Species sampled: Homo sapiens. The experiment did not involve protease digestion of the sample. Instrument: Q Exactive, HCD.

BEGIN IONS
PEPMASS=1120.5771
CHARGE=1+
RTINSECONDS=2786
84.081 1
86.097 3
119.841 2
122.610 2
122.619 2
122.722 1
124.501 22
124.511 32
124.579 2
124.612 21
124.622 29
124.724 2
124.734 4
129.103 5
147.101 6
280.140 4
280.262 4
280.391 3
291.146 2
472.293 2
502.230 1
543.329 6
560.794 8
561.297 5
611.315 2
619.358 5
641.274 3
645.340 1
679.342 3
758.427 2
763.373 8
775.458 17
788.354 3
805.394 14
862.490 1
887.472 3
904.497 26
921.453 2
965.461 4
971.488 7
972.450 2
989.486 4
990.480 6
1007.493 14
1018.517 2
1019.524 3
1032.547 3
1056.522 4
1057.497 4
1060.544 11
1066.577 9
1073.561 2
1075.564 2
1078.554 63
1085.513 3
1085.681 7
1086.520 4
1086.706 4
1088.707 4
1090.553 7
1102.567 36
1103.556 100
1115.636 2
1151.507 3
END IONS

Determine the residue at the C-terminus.
L/I, leucine or isoleucine.

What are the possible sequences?
SEERFRPSL, 99%

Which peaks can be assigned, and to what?
* 86.10 = immonium L/I
* 472.29 = y4
* 502.23 = b4
* 619.36 = y5
* 758.43 = y6-NH3
* 775.46 = y6
* 788.35 = b6-NH3
* 805.39 = b6
* 887.47 = y7-NH3
* 904.50 = y7
* 971.49 = b8-H2O
* 972.45 = b8-NH3
* 989.49 = b8
* 1102.57 = parent-H2O
* 1103.56 = parent-NH3

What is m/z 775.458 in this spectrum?
m/z 775.458 is y6: the last 6 residues (RFRPSL), charge 1+.

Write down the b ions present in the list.
b4, b6 and b8.

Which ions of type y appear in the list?
y4, y5, y6 and y7.